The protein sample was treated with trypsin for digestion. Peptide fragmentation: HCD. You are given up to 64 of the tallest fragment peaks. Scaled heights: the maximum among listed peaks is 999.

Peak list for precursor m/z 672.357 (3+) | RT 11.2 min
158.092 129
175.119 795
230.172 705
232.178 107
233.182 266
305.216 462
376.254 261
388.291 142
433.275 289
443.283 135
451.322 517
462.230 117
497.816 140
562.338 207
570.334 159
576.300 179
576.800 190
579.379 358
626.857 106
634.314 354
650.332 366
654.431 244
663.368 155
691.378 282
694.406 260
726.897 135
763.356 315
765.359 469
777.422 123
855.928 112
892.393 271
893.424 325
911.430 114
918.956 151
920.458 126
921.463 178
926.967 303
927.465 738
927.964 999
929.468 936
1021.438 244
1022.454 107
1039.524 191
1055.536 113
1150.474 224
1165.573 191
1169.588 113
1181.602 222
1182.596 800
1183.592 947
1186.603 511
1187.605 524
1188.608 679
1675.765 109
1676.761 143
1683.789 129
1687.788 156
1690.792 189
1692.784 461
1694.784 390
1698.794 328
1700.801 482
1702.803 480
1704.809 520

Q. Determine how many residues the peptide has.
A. Length: 12 residues.

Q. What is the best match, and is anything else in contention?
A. [+304.2071]-QK[+304.2071]EEEEATASER
Match confidence: 99%

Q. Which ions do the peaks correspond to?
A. 175.119 = y1 +R, 462.230 = y4 +ASE, 634.314 = y6 +AT, 763.356 = y7 +E, 892.393 = y8 +E, 1021.438 = y9 +E, 1150.474 = y10 +E, 433.275 = b1 +[+304.2071]-Q, 497.816 = b3++ +K[+304.2071]E, 562.338 = b4++ +E, 626.857 = b5++ +E, 691.378 = b6++ +E, 726.897 = b7++ +A, 777.422 = b8++ +T, 158.092 = y1-NH3, 305.216 = whole tag

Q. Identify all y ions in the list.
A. y1, y4, y6, y7, y8, y9 and y10.

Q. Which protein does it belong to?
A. G patch domain-containing protein 4 (GPATCH4, Q5T3I0), residues 211 to 222.

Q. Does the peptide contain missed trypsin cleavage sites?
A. 1 missed, following K2.